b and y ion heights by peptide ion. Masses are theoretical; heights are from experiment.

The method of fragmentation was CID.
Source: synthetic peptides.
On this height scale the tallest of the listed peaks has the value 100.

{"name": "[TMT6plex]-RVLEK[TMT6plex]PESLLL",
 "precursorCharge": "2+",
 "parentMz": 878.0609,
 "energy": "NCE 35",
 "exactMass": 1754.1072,
 "masses": [812.5135,755.9715,655.9135,727.4664,699.4294,1028.6553,542.8658,1084.7242,598.4238,1369.8503,386.2713,685.4288,591.3922,671.3974,1157.6979,1270.7820,485.3397,1310.8197,1510.9358],
 "heights": [100,83,47,41,40,30,19,11,8,8,6,6,5,5,4,4,2,2,1],
 "assignment": ["b10++","b9++","b7++","b4+","b8++","y7+","b5++","b5+","b3+","y10+","b1+","y10++","b6++","y6+","y8+","y9+","b2+","b7+","b9+"]}

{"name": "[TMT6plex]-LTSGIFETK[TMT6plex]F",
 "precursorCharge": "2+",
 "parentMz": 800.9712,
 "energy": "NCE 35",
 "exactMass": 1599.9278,
 "masses": [718.4317,1258.6881,624.3918,900.5028,977.5505,701.4395,1157.6404,588.3555,1070.6084,343.2543,753.4344,444.3019,848.5079,523.3442,531.3340,1013.5869,1078.5981,579.3239,629.8477],
 "heights": [100,79,66,65,55,50,43,39,34,28,28,25,23,21,17,17,13,2,2],
 "assignment": ["b9++","y9+","y3+","y5+","b7+","b5+","y8+","b4+","y7+","b1+","y4+","b2+","b6+","y2+","b3+","y6+","b8+","y8++","y9++"]}

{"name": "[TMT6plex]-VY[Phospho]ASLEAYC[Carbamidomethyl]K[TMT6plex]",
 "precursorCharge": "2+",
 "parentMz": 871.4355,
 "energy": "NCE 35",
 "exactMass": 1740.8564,
 "masses": [770.4068,972.4641,699.3697,536.3064,1043.5012,899.4494,1099.5656,376.2757,572.2683,1206.5646,1413.6323,843.4215,1170.6027,643.3054,329.2386,1012.5335,1366.5952,730.3374,707.3198,506.7704],
 "heights": [100,78,56,52,43,40,34,31,27,26,26,25,25,24,23,23,12,11,6,1],
 "assignment": ["y4+","b6+","y3+","y2+","b7+","y5+","y7+","y1+","b2+","b8+","y9+","b5+","y8+","b3+","b1+","y6+","b9+","b4+","y9++","y6++"]}

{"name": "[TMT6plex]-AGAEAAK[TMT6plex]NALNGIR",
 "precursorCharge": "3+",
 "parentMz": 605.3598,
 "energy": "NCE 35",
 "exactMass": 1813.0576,
 "masses": [763.9382,629.3456,757.4315,820.4802,735.4275,586.3454,558.3085,678.4060,621.8640,529.3240,230.1373,572.3515,593.3669,693.4067,301.2073,429.2659,728.9253,700.3827,557.8483,643.3886,175.1190,459.2674,345.2245,358.2288,1114.6895,1256.7637,288.2030],
 "heights": [100,72,70,69,48,43,38,36,32,30,21,16,16,13,10,10,10,9,8,8,7,7,5,4,2,2,1],
 "assignment": ["b12++","b5+","y7+","b13++","b11++","b8++","b4+","b10++","b9++","b7++","y4++","y5+","y9++","y11++","b1+","b3+","y12++","b6+","y8++","y6+","y1+","y4+","y3+","b2+","y8+","y10+","y2+"]}

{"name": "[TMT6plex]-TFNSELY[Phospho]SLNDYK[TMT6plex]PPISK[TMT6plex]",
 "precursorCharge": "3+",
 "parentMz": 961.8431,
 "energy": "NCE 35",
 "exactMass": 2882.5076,
 "masses": [770.4974,1057.5160,645.9129,921.4879,1593.7035,564.3813,673.4446,385.7523,1364.6337,376.2757,463.3078,808.4039,860.5059,1146.6001,703.4264,760.4479,1038.5627,592.3292,816.9899,1127.7552,1203.6216,1277.1558,1478.6766,331.2179,478.2863,576.3918,679.3613,982.0208,1164.5176,1290.8186,1756.7668,1106.0424,1154.5687,1211.1108,1251.5496,337.2259,1103.0841,1405.8456],
 "heights": [100,87,47,23,18,11,11,10,10,8,8,8,7,7,6,6,5,4,4,4,4,4,4,3,3,3,3,3,3,3,3,2,2,2,2,1,1,1],
 "assignment": ["y5+","b13++","y7++","b6+","b11+","y6++","y4+","y5++","b9+","y1+","y2+","b5+","y11++","y15++","y8++","y9++","y13++","b3+","y10++","y6+","y16++","y17++","b10+","b1+","b2+","y3+","b4+","y12++","b7+","y7+","b12+","b14++","b15++","b16++","b8+","y4++","y14++","y8+"]}

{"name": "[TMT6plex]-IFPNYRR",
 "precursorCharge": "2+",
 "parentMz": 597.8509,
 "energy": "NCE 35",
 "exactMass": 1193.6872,
 "masses": [1020.5828,490.3227,175.1190,510.7950,343.2543,852.4475,705.3791,587.3754,701.4184,426.7274,864.4817,494.2834],
 "heights": [100,20,18,18,13,13,11,9,5,4,4,2],
 "assignment": ["b6+","b2+","y1+","b6++","b1+","y6+","y5+","b3+","b4+","y6++","b5+","y3+"]}

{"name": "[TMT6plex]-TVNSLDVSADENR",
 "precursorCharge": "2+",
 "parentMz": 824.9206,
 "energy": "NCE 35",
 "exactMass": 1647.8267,
 "masses": [859.4723,790.3690,1231.6367,418.2045,958.5406,289.1619,1219.5549,1360.6793,631.3613,544.3292,691.3005,744.4453,905.3959,430.2863,1318.6233,331.2179,1045.5728,1105.5120,1018.4800,1474.7223,1116.6099,604.2686,533.2314],
 "heights": [100,95,41,31,21,15,15,15,12,11,11,11,11,10,10,9,9,9,7,6,5,4,3],
 "assignment": ["b6+","y7+","b10+","y3+","b7+","y2+","y11+","b11+","b4+","b3+","y6+","b5+","y8+","b2+","y12+","b1+","b8+","y10+","y9+","b12+","b9+","y5+","y4+"]}

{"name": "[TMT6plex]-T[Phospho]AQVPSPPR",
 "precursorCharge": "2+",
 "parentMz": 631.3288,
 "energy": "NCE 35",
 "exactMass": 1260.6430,
 "masses": [553.3093,709.3483,851.4734,610.2799,652.3777,369.2245,411.1842,780.4363,990.4859,893.4331,456.2565,482.2213,272.1717,1087.5387,426.2403,806.4011],
 "heights": [100,71,54,39,32,24,20,14,11,7,4,3,2,2,1,1],
 "assignment": ["y5+","b4+","y8+","b3+","y6+","y3+","b1+","y7+","b7+","b6+","y4+","b2+","y2+","b8+","y8++","b5+"]}

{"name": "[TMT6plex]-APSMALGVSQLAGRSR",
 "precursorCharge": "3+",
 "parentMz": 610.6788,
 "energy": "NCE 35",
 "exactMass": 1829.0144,
 "masses": [765.4145,857.4752,687.3697,800.4538,828.4587,301.2073,616.3326,546.3107,956.5436,273.6590,572.3333,784.9426,659.3947,437.7463,485.2921,874.4854,475.2736,487.2805,515.7913,673.3721,787.4533,262.1510,716.8881,1043.5757,175.1190,330.2010,394.2303,1030.5752,1171.6343,398.2601,418.2521,1143.6593],
 "heights": [100,51,40,23,21,14,12,10,10,9,9,9,8,7,7,7,5,5,5,5,4,3,3,3,2,2,2,2,2,1,1,1],
 "assignment": ["y15++","b7+","b5+","b6+","b15++","b1+","b4+","y5+","b8+","y5++","y11++","b14++","y6+","y8++","b3+","y8+","y4+","y9++","y10++","y13++","y7+","y2+","y14++","b9+","y1+","y6++","y7++","y10+","b10+","b2+","y3+","y11+"]}

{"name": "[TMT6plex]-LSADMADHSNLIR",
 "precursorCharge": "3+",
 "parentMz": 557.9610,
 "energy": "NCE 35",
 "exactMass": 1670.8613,
 "masses": [616.3503,528.7664,602.3621,370.2141,535.7606,933.4549,692.8400,515.3300,739.4210,749.3821,747.3909,427.7276,854.4479,636.2980,463.2462,579.2766,818.4280,175.1190,501.3234,343.2543,401.2871,665.3145,925.4850,288.2030,586.2798,430.2863],
 "heights": [100,84,57,46,41,41,33,22,21,20,19,17,14,13,12,10,10,7,7,6,6,6,5,4,4,3],
 "assignment": ["b4+","y9++","y5+","y6++","b8++","b7+","b11++","y4+","y6+","b12++","b5+","y7++","y7+","b10++","y8++","b9++","b6+","y1+","b3+","b1+","y3+","y12++","y8+","y2+","y10++","b2+"]}

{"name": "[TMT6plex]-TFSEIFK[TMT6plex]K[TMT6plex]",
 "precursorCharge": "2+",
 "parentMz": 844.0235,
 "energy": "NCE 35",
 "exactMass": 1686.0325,
 "masses": [694.3609,880.6021,993.6861,376.2757,733.5336,807.4450,656.3893,678.9182,1209.7607,1356.8291,1311.7712,954.5134,497.3467,478.2863,331.2179,1122.7288,565.3184,605.3840,561.8680],
 "heights": [100,98,86,67,67,64,52,51,49,46,45,40,37,29,28,25,20,15,10],
 "assignment": ["b4+","y3+","y4+","y1+","y2+","b5+","b7++","y7++","y6+","y7+","b7+","b6+","y4++","b2+","b1+","y5+","b3+","y6++","y5++"]}

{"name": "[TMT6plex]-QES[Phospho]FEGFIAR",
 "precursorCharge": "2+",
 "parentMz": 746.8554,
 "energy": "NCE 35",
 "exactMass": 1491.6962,
 "masses": [692.3726,563.3300,839.4410,487.2714,930.3807,654.2697,801.3381,1006.4394,506.3085,1134.4706,1318.5918,358.2288,1247.5547,359.2401,987.4022,1135.4819,246.1561,346.6899,420.2242,503.7233,568.2446],
 "heights": [100,74,66,47,28,27,26,26,18,18,18,16,13,12,11,7,6,4,1,1,1],
 "assignment": ["y6+","y5+","y7+","b2+","b5+","b3+","b4+","y8+","y4+","b7+","b9+","b1+","b8+","y3+","b6+","y9+","y2+","y6++","y7++","y8++","y9++"]}